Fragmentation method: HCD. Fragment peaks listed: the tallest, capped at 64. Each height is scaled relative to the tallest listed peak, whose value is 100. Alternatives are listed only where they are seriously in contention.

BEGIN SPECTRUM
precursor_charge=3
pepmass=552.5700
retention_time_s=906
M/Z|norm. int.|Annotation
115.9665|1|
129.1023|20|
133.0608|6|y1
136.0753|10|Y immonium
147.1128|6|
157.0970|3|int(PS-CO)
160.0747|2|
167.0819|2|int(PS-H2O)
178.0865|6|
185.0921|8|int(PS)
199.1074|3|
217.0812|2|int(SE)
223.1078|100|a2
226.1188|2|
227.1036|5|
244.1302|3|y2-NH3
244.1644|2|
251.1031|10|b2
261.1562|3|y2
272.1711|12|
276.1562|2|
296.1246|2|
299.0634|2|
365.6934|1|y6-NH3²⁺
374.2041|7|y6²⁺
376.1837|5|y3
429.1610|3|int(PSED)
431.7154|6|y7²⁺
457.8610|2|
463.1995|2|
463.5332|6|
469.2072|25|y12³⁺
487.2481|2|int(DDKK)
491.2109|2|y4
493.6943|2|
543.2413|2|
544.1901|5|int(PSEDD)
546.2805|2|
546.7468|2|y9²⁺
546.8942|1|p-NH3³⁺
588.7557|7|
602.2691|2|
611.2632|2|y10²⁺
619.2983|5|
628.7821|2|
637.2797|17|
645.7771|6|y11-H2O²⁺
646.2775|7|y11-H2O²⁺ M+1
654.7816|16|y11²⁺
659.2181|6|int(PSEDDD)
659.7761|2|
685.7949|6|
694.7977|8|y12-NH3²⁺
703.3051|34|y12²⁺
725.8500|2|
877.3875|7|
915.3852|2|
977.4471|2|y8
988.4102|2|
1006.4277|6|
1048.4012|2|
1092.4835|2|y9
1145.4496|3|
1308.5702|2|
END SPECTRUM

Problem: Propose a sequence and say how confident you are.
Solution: {"SYPSEDDDKKDDKN": 0.99}